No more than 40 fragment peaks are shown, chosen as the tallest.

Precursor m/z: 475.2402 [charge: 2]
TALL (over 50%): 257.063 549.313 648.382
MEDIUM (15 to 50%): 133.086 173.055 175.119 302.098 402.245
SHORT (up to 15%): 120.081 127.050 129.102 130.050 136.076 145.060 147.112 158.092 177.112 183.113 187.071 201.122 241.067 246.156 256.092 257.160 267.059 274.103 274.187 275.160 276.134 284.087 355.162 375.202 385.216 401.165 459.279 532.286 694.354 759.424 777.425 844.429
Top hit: DGEVFQVR (confidence 0.99)
Mods: none | Chemical formula: C41H64N12O14 | Protein match: Neuralized-like protein 4 (NEURL4, Q96JN8) | Precursor neutral mass: 948.466 Da | Stretches of unproven order: D1-G2
Annotation:
immonium F: 120.081
a2: 145.060
y1-NH3: 158.092
b2: 173.055
y1: 175.119
GE internal: 187.071
y2-NH3: 257.160
a3: 274.103
y2: 274.187
y4^2+: 275.160
FQ internal: 276.134
b3-H2O: 284.087
b3: 302.098
VFQ internal: 375.202
y3-NH3: 385.216
b4: 401.165
y3: 402.245
y4-NH3: 532.286
y4: 549.313
y5: 648.382
y6: 777.425

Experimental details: The sample material stems from Homo sapiens. Protein cleavage by trypsin. Fragmentation: HCD.